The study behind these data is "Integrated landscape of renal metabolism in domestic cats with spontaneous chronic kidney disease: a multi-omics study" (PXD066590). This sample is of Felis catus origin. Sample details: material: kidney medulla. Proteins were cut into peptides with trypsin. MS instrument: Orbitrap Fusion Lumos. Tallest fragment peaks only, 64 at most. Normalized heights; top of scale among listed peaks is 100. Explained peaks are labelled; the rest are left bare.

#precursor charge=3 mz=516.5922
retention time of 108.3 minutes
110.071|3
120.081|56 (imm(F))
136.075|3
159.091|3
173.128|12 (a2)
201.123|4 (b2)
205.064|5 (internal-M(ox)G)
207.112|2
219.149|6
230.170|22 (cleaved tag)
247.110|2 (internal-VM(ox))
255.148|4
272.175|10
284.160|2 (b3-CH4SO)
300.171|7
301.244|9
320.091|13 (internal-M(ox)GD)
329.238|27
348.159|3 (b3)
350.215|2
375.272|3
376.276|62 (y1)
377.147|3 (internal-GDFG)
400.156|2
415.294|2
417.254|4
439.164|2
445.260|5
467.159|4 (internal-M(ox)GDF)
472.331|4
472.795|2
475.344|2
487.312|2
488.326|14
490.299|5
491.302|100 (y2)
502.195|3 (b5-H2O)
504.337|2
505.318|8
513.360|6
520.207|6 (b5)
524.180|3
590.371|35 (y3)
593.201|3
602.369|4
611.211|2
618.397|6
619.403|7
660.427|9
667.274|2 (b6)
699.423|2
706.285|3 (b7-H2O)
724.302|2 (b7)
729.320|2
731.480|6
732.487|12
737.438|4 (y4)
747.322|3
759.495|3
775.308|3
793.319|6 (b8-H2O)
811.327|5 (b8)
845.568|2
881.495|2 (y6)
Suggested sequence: TVM(ox)GDFGSFVDK(tmt)
Reliability: confident, 99%
Alternatives: none close
Mods: oxidation on M3 and a TMT 6/10/11-plex tag on K12; Molecular formula: C66[13C]4H107N14[15N]O22S; Calculated mass: 1546.7540 Da; Precursor error: +0.5 ppm; Matched intensity: 63%; Bond coverage: 9 of 11; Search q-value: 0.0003; Protein match: Albumin (ALB, P49064); Location: 570-581; Organism: Felis catus; Neutral mass: 1546.755 Da